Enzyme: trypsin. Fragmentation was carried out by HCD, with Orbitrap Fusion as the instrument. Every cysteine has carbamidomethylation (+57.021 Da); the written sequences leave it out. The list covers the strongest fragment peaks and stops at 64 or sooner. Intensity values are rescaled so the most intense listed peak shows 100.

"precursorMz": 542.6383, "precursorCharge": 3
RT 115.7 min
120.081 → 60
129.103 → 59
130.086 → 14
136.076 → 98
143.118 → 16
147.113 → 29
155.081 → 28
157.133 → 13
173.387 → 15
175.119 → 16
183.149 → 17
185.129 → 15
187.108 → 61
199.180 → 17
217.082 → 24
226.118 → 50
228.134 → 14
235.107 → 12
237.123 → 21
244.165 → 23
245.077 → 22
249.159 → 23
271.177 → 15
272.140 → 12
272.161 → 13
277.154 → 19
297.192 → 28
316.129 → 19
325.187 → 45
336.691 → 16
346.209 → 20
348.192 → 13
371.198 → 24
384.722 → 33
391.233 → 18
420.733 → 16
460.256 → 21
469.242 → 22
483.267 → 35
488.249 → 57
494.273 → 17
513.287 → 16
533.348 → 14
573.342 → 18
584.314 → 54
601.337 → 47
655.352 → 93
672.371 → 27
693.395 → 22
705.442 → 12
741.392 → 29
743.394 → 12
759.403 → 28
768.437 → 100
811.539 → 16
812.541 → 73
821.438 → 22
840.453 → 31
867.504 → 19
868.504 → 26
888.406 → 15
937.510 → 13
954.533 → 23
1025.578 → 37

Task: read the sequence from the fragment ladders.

The 3+ precursor ion, m/z 542.6383, has neutral mass 1624.893 Da.

Series: y; read from: C-terminus; start: water plus a proton (19.018):
y1 147.113: +128.095 = K
y3 346.209: +199.096 = a mass that would fit A + Q
y4 483.267: +137.058 = H
y5 584.314: +101.047 = T
y6 655.352: +71.038 = A
y7 768.437: +113.085 = L/I
y8 867.504: +99.067 = V
y9 954.533: +87.029 = S
y10 1025.578: +71.045 = A
What remains between the final y ion and the whole peptide (MH+)? 600.32 = a gap of unknown composition

b series read N-terminus first; origin at a proton (1.007):
b2 155.081: +154.074 = a mass that would fit G + P
b3 226.118: +71.037 = A
b4 325.187: +99.069 = V
b5 488.249: +163.062 = Y
b6 601.337: +113.088 = L/I
b7 672.371: +71.034 = A
b8 759.403: +87.032 = S

Result: <gap 154.074>AVYLASVLATH<gap 199.096>K, incomplete where a mass is shown. L = Leu or Ile.

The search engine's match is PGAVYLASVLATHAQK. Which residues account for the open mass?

154.074 = PG (calculated 154.074)
199.096 = AQ (calculated 199.096)
Its calculated mass is 1624.894 Da, and the precursor gives 1624.893.

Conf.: firm
Labelled peaks:
ion	m/z
y1-H2O	129.103
y1-NH3	130.086
imm(Y)	136.076
y1	147.113
b2	155.081
internal-LA-CO	157.133
internal-LA	185.129
internal-SV	187.108
b3	226.118
internal-GAV	228.134
internal-YL-CO	249.159
internal-LAS	272.161
internal-YL	277.154
a4	297.192
b4	325.187
y3	346.209
internal-YLA	348.192
y7++	384.722
a5	460.256
y4	483.267
b5	488.249
y10++	513.287
a6	573.342
y5	584.314
b6	601.337
y6	655.352
b7	672.371
b8-H2O	741.392
b8	759.403
y7	768.437
b9-H2O	840.453
y8	867.504
y9-NH3	937.510
y9	954.533
y10	1025.578